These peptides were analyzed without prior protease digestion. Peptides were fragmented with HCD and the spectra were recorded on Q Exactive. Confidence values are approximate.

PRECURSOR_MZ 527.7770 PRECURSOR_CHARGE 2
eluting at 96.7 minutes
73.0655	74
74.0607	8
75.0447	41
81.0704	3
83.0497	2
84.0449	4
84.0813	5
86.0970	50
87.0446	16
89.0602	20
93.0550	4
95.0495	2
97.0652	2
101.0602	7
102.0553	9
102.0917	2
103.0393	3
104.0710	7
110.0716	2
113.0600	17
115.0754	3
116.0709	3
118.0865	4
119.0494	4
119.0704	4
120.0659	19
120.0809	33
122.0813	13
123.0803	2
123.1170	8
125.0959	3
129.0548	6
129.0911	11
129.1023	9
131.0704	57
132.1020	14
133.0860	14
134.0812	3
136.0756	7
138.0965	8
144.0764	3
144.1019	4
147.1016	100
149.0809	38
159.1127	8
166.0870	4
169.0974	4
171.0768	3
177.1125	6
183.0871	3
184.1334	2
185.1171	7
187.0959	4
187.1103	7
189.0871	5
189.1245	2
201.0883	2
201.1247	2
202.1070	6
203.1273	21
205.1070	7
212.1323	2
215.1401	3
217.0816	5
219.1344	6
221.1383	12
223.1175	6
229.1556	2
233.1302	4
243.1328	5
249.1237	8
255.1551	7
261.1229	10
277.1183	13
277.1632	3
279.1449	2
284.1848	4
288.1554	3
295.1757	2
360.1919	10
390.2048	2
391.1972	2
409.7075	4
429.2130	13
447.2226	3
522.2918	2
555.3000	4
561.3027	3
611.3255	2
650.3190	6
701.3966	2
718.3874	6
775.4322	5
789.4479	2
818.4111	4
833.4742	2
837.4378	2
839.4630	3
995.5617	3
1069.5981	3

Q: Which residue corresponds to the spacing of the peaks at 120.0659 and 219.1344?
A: The residue matching the gap of 99.0685 is valine (V), residue mass 99.0684.

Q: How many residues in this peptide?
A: 9 residues in total.

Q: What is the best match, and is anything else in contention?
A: FELPYVSVT
Confidence in the match: 0.95

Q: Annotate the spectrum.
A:
86.0970,imm(L/I)
120.0809,imm(F)
120.0659,y1+
277.1183,b2+
102.0553,y1-H2O+
74.0607,imm(T)
249.1237,a2+
136.0756,imm(Y)
219.1344,y2+
650.3190,b5+
84.0449,imm(E-H2O)
818.4111,b7-H2O+
288.1554,y3-H2O+
390.2048,b3+
201.1247,y2-H2O+

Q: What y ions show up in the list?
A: y1 and y2.